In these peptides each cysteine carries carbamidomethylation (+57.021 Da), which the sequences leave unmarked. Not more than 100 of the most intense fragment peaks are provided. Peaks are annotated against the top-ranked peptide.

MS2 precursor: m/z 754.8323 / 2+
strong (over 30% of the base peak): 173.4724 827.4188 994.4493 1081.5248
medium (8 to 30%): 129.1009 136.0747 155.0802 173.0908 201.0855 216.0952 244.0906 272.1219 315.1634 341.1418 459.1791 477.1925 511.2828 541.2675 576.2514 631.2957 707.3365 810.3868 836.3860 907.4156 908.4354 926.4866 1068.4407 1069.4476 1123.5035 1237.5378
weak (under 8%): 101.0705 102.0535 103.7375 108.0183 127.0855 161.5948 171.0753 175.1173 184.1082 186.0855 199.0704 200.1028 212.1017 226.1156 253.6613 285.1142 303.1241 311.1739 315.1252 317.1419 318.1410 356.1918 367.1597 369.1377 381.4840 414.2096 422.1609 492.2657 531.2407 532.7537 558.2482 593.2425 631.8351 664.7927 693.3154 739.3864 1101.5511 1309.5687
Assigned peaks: 175.1173: y1; 707.3365: y5; 836.3860: y6; 907.4156: y7; 994.4493: y8; 1123.5035: y9; 1237.5378: y10; 201.0855: b2; 272.1219: b3; 369.1377: b4-NH3; 173.0908: a2; 315.1252: int EAN; 101.0705: imm(Q); 102.0535: imm(E)
Candidates:
  AEANESAEEQQFR, secure, 99%
Intensity explained: 23% | Bond coverage: 8 of 12 | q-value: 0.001 | Source protein: Calpain small subunit 1-like protein (ROHU_005303, A0A498N3H6) | Location: 38-50 | Termini: one end was not made by the enzyme | Order taken from the database: A1-E2, E9-F12

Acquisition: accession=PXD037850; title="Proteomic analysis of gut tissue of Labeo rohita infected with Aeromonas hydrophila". The analysed material came from Labeo rohita. Proteomic comparison of intestine tissue of Labeo rohita (rohu) infected with Aeromonas hydrophila versus PBS-injected controls, sampled 48 hours after challenge. Label-free discovery proteomics on four pooled samples per group, with targeted SRM validation. Conditions of this sample: material: intestine tissue; treatment: vehicle (PBS injection); time: 48 hours post infection. Proteins were proteolysed with trypsin. Mass spectrometer: Orbitrap Fusion. Fragmentation method: HCD.